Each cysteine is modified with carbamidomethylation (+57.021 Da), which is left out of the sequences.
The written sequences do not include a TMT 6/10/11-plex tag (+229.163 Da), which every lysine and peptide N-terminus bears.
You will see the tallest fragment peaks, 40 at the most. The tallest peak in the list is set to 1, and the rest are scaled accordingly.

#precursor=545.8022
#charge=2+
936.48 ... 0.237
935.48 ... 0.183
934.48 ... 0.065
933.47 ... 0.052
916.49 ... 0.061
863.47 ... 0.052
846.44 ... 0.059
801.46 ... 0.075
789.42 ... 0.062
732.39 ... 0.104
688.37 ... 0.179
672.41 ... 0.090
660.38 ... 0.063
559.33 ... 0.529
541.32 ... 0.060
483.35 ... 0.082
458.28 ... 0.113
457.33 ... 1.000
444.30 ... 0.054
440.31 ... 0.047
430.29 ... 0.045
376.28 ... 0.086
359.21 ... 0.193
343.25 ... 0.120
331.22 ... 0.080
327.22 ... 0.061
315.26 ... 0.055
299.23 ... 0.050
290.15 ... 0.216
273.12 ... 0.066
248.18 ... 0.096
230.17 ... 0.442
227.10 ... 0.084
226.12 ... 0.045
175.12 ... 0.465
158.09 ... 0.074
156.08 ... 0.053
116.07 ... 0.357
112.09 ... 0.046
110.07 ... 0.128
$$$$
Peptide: EVTELN(+0.98)R
Reliability: 0.99
PTMs: deamidation on N6
Theoretical neutral mass: 1089.5869 Da
Matched intensity: 47%
Bonds covered: 6 of 6
Organism: Mus musculus
Order not fixed by the main ion series: none
Peaks accounted for: 112.09: immonium R-17 | 158.09: y1-17 | 175.12: y1 | 230.17: tag ion | 273.12: y2-17 | 290.15: y2 | 331.22: a1 | 359.21: b1 | 430.29: a2 | 458.28: b2 | 541.32: b3-18 | 559.33: b3 | 660.38: a4 | 688.37: b4 | 732.39: y6 | 801.46: b5 | 916.49: b6

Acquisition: The biological source of the sample is Mus musculus. Sample details: strain: C57BL/6J; material: pancreatic islets.